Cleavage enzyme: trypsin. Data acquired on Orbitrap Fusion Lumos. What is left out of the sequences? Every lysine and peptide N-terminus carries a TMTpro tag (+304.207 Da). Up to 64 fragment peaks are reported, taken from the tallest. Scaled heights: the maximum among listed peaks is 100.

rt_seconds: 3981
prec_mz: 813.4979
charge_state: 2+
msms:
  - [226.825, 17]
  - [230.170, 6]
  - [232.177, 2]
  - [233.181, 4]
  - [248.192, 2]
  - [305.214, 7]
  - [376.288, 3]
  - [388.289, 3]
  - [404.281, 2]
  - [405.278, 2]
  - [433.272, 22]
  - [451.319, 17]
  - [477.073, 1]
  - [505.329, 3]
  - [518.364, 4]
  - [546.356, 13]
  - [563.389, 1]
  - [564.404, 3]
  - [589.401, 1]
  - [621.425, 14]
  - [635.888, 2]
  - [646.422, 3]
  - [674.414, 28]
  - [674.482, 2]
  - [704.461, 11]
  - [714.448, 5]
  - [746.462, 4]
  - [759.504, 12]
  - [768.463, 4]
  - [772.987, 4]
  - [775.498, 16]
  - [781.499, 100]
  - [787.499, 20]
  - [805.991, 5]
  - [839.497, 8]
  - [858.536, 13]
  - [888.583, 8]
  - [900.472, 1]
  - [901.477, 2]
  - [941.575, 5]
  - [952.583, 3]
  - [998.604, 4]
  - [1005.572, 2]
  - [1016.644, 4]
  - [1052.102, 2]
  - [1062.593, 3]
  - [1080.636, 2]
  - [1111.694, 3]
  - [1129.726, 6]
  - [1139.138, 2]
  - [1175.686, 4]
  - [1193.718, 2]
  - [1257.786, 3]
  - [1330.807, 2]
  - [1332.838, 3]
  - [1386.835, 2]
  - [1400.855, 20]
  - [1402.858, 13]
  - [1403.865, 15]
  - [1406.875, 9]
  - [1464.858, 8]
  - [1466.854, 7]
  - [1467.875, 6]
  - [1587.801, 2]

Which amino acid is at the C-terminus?
Lysine (K)

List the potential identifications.
QLQIAM[Oxidation]GLK
Chance of being right: 0.99

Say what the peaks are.
781.499 p-CH4SO++, 674.414 b3, 433.272 b1, 787.499 b4, 451.319 y1, 775.498 y5-CH4SO, 621.425 y3, 546.356 b2, 858.536 b5, 759.504 a4, 704.461 y4-CH4SO, 839.497 y5, 888.583 y6-CH4SO, 305.214 intact tag, 1129.726 y8-CH4SO, 941.575 b6-CH4SO, 768.463 y4, 1016.644 y7-CH4SO, 1175.686 b8, 518.364 a2, 646.422 a3, 952.583 y6, 1062.593 b7, 564.404 y2, 405.278 a1, 1005.572 b6, 1193.718 y8, 1080.636 y7

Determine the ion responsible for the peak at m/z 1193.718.
m/z 1193.718 is labelled y8, which refers to the last 8 residues (LQIAMGLK), charge 1+.

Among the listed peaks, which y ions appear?
y1, y2, y3, y4, y5, y6, y7 and y8.

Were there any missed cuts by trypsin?
No missed sites.

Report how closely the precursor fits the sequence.
By calculation the m/z is 813.4988, which means an error of -1.2 ppm.